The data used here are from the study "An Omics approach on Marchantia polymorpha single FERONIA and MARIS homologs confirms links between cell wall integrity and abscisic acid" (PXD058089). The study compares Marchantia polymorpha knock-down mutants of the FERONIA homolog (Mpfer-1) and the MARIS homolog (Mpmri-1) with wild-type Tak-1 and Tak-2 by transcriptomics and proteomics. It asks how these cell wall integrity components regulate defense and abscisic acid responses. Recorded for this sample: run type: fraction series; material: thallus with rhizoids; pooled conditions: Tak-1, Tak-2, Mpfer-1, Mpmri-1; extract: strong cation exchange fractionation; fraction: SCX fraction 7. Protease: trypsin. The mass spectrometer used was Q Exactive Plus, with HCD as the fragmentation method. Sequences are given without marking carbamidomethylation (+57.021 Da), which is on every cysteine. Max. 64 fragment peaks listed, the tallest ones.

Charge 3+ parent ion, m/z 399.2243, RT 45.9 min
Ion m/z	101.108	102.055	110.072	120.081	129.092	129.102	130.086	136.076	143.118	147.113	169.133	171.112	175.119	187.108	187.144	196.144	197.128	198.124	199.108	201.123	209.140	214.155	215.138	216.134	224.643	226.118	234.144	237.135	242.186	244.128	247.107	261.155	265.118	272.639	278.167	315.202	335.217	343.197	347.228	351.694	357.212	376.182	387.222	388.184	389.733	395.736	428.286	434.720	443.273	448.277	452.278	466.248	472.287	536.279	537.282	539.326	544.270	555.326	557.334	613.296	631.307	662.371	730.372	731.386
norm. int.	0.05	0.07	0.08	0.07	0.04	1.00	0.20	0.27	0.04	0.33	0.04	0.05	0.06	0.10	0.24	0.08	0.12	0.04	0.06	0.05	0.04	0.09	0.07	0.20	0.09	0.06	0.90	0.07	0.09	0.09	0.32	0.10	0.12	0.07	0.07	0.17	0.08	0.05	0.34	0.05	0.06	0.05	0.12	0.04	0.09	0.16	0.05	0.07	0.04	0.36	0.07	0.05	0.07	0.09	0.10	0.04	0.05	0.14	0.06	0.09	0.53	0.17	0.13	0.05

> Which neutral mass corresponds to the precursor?
Neutral mass = 3 × (m/z − 1.00728) = 1194.651 Da.

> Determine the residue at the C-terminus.
K = lysine.

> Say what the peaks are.
mz,ion
147.113,y1
234.144,y2
347.228,y3
448.277,y4
224.643,y4²⁺
662.371,y6
395.736,y7²⁺
452.278,y8²⁺
129.102,y1-H2O
130.086,y1-NH3
216.134,y2-H2O
387.222,y7-NH3²⁺
443.273,y8-H2O²⁺
388.184,b3-H2O
631.307,b5-H2O
730.372,b6-H2O
102.055,a1
265.118,a2
187.144,internal TI-CO
197.128,internal TI-H2O
201.123,internal VT
215.138,internal TI
242.186,internal LK
244.128,internal KD
343.197,internal KDV
357.212,internal LKD
101.108,Imm-K
136.076,Imm-Y

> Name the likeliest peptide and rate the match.
EYLKDVTISK
Probability: 0.99

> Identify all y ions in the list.
y1, y2, y3, y4, y6, y7 and y8.

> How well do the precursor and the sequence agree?
The error is +1.2 ppm, given a calculated m/z of 399.2238.

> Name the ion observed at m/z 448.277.
That's y4 at m/z 448.277, in other words the last 4 residues (TISK), charge 1+.